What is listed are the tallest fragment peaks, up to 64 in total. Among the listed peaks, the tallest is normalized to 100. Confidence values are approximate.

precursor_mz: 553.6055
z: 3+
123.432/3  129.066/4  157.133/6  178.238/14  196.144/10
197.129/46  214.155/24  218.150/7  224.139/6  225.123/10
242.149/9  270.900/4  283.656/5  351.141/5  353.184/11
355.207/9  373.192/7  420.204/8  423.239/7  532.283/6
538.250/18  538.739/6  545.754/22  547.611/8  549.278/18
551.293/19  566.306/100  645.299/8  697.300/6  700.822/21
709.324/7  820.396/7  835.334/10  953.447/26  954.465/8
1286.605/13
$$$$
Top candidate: QLQAQHGGTGDPNHAK
Posterior probability: 99%
Modified residues: none | Precursor mass error: +1.6 ppm | Intensity explained: 75% | Protein: Programmed cell death protein 5 (LOC113496100, A0A7E5VRV6) | Position in protein: 16-31 | Observed mass: 1657.795 Da | Termini: one end was not made by the enzyme | Order not fixed by the main ion series: Q1-L2, A4-Q5, T9-D11, P12-N13, A15-K16
Peak identities:
214.16: a2
218.15: y2
224.14: b2-H2O
225.12: b2-NH3
242.15: b2
283.66: y5^2
353.18: b3-NH3
355.21: y3
373.19: b7-H2O^2
420.20: y8^2
423.24: b4-H2O
538.25: b11-H2O^2
538.74: b11-NH3^2
545.75: y11^2
547.61: parent-H2O^3
549.28: y5-NH3
551.29: b5-H2O
566.31: y5
645.30: y13^2
700.82: y14-NH3^2
709.32: y14^2
820.40: b8
953.45: y10
1286.61: b13-H2O

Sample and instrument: The study's record names Spodoptera frugiperda and Trichoplusia ni. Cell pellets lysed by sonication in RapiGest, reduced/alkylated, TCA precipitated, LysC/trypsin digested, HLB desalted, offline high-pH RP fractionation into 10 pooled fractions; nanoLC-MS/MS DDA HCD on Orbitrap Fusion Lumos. Sample conditions: strain: High Five; material: cells; extract: tryptic peptides, high pH reversed-phase prefractionated; method: MaxQuant Andromeda peak list, HCD FTMS. The digest was prepared with trypsin. Processing: isotope clusters collapsed and converted to charge 1; other peaks left as measured.